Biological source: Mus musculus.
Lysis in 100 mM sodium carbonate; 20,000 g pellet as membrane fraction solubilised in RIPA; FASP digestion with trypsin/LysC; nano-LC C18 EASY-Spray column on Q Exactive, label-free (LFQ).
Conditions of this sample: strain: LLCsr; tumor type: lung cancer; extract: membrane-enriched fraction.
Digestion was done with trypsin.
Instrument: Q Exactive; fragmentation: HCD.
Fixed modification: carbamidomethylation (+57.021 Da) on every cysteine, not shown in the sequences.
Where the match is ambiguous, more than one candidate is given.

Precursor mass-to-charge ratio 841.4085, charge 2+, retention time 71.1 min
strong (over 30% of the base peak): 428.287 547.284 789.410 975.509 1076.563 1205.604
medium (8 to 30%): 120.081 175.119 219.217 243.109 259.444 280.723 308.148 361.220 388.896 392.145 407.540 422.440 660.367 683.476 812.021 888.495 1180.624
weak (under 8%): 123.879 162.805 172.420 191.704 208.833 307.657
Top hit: FSNQETSVEIGESVR, 99%
Modified residues: none | Calculated monoisotopic mass: 1680.7955 Da | Explained intensity: 65% | Backbone bonds with an ion: 8 of 14 | Protein match: Ribose-phosphate pyrophosphokinase 2 (Prps2, Q9CS42) | Position in protein: 35-49 | Species: Mus musculus | Observed mass: 1680.802 Da | Residues the ladder does not order: F1-Q4, S7-V8, G11-E12, S13-V14
Fragment assignments: 120.081 [imm F]; 175.119 [y1+]; 243.109 [int. NQ]; 361.220 [y3+]; 547.284 [y5+]; 660.367 [y6+]; 789.410 [y7+]; 975.509 [y9+]; 1076.563 [y10+]; 1205.604 [y11+]